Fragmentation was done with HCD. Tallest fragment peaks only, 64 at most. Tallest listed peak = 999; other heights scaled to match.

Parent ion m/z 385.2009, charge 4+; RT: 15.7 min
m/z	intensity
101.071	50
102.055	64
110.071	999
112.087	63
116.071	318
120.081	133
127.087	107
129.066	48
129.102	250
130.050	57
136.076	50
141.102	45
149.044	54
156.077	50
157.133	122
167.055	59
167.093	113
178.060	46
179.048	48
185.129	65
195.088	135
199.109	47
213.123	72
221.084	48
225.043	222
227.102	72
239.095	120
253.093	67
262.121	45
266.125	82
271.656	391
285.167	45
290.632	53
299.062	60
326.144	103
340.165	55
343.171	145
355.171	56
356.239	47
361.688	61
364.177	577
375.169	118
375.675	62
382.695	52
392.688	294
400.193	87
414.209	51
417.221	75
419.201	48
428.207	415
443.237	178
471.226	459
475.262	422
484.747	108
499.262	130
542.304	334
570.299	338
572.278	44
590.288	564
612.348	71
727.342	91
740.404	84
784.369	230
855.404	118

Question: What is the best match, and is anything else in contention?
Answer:
* ADRAGVLAGHDNRVS (prob. 99%)

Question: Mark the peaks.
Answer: y4 (475.262), y5 (590.288), y6 (727.342), y6 2+ (364.177), y7 (784.369), y7 2+ (392.688), y8 (855.404), y8 2+ (428.207), y9 2+ (484.747), b3 (343.171), b4 (414.209), b5 (471.226), b6 (570.299), y5-H2O (572.278), y6-H2O 2+ (355.171), y8-H2O 2+ (419.201), b3-NH3 (326.144), a5 (443.237), a6 (542.304), int. AG-CO (101.071), int. AG (129.066), int. LA-CO (157.133), int. GH-CO (167.093), int. LA (185.129), int. GH (195.088), int. HD (253.093), int. AGH (266.125), int. RAG (285.167), int. DRAG (400.193), H immonium (110.071), R-NH3 immonium (112.087)

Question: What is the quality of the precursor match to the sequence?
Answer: Theoretical m/z 385.2012; mass error -0.8 ppm.

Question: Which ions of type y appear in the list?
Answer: y4, y5, y6, y7, y8 and y9.

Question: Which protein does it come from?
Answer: Guanine nucleotide-binding protein G(I)/G(S)/G(T) subunit beta-1 (GNB1, P62873), residues 302 to 316.